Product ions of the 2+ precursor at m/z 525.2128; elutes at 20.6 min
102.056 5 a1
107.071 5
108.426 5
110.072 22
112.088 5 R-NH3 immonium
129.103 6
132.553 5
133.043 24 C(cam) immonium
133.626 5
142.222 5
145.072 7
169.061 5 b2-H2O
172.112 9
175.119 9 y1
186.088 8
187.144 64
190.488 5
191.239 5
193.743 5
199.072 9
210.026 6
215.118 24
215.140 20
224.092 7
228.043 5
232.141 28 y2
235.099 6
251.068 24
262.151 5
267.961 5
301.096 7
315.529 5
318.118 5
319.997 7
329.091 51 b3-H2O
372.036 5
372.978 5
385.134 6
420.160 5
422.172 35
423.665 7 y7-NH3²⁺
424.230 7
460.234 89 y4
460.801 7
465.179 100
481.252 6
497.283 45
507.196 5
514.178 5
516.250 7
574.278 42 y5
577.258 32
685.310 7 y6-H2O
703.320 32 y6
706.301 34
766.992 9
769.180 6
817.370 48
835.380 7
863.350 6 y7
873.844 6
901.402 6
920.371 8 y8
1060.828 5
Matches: {"EGC(cam)ENPMGR": "99%"}
Mods: carbamidomethylation on C3
Calculated mass: 1048.4066 Da
Precursor error: +4.2 ppm
Bond coverage: 7 of 8
Source protein: Cysteine/serine-rich nuclear protein 1 (CSRNP1, Q96S65)
Organism: Homo sapiens
Residues the ladder does not order: P6-M7

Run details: The sample material stems from Homo sapiens. The sample: strain: U2OS; material: cells; method: Q Exactive HF; fraction: F0. The proteins underwent trypsin digestion. Fragmentation method: HCD.